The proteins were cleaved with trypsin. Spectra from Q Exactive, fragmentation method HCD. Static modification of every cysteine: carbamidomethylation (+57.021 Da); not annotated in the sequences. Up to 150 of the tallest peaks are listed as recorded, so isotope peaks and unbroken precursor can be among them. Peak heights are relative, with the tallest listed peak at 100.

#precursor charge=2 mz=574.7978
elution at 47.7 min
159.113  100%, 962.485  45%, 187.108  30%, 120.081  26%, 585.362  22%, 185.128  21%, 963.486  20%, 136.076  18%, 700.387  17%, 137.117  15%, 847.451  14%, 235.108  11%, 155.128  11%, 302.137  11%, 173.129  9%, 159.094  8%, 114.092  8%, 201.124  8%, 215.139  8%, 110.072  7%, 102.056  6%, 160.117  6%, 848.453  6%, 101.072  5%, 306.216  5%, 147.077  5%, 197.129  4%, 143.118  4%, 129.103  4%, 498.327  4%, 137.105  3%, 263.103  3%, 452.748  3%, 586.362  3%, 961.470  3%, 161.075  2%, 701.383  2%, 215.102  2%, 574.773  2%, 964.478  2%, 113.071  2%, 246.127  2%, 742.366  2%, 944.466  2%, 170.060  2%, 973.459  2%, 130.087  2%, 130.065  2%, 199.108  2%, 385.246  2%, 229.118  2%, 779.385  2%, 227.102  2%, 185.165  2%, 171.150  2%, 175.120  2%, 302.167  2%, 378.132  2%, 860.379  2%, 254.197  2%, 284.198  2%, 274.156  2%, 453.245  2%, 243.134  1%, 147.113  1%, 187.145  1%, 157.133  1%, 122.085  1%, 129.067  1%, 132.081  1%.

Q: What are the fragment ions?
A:
m/z 185.128: y1
m/z 284.198: y2
m/z 385.246: y3
m/z 498.327: y4
m/z 585.362: y5
m/z 700.387: y6
m/z 847.451: y7
m/z 962.485: y8
m/z 187.108: b2
m/z 302.137: b3
m/z 944.466: y8-H2O
m/z 159.113: a2
m/z 173.129: SL-CO internal
m/z 187.145: LT-CO internal
m/z 197.129: LT-H2O internal
m/z 201.124: SL internal
m/z 215.102: VD internal
m/z 215.139: LT internal
m/z 235.108: DF-CO internal
m/z 263.103: DF internal
m/z 378.132: DFD internal
m/z 120.081: imm(F)
m/z 160.117: a2 isotope
m/z 586.362: y5 isotope
m/z 848.453: y7 isotope
m/z 963.486: y8 isotope

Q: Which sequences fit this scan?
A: SVDFDSLTVR[Label:13C(6)15N(4)] (confident, 99%)

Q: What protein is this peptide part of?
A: CD2-associated protein (CD2AP, Q9Y5K6, Homo sapiens), residues 458 to 467.

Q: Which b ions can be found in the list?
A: b2 and b3.